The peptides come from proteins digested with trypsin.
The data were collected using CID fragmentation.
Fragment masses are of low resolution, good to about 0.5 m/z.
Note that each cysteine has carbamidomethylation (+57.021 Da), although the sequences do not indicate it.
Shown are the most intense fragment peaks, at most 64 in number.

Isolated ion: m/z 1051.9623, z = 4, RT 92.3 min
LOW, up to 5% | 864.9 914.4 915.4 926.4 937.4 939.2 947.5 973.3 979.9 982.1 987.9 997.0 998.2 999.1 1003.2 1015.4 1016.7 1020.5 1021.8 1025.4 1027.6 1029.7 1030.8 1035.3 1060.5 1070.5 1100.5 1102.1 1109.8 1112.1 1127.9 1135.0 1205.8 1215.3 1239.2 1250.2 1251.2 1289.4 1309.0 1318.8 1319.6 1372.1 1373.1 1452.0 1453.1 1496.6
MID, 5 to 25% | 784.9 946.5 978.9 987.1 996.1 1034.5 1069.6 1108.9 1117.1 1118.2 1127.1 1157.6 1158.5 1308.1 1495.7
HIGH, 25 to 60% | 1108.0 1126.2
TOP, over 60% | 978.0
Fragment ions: {"784.9": "y12++", "978.0": "y15++ +PEC", "1034.5": "y16++ +I", "1108.0": "y17++ +F", "1157.6": "y18++ +V", "1308.1": "y20++ +DW", "1372.1": "y22++ +GA", "1495.7": "y24++ +SC", "914.4": "b8", "946.5": "b17++", "996.1": "b18++ +V", "1069.6": "b19++ +F", "1126.2": "b20++ +I", "1117.1": "b20-H2O++", "915.4": "b8 isotope"}
ID: HCGYLALVTSLSCGADWVFIPECPPDDDWEEHLCR
Estimated probability: 0.90
Modified residues: only the fixed ones | Theoretical neutral mass: 4203.8223 Da | Explained intensity: 61% | Bonds covered: 9 of 34 | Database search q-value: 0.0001 | Neutral mass: 4203.820 Da | Stretches of unproven order: H1-V8, T9-L11, S12-C13, G14-A15, D16-W17, P21-C23, P24-R35